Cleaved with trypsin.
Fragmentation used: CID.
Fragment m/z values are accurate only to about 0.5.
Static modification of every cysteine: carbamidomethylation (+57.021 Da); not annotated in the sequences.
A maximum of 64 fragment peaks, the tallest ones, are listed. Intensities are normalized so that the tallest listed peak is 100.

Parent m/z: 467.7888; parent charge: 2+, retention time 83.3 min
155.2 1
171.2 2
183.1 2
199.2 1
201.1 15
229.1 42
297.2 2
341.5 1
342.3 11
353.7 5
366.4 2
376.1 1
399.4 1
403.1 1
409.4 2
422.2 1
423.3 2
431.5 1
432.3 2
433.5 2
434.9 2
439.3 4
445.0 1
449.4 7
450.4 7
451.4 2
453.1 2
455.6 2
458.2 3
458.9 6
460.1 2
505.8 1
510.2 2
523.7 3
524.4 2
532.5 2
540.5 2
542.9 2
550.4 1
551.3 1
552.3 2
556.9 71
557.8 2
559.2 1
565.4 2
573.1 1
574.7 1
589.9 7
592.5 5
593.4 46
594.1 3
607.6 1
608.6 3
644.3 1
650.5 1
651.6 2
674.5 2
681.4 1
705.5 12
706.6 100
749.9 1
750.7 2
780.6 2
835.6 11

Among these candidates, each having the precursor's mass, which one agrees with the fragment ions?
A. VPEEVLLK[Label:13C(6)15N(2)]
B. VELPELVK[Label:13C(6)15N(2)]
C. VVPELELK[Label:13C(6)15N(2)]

It is B, VELPELVK[Label:13C(6)15N(2)]. Looking at matched b and y ions, we get 4 for A, 11 for B and 5 for C.

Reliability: 99%
Ion assignments:
* 706.6 = y6
* 593.4 = y5
* 229.1 = b2
* 201.1 = a2
* 342.3 = b3
* 835.6 = y7
* 458.9 = p-H2O(2+)
* 439.3 = b4
* 780.6 = b7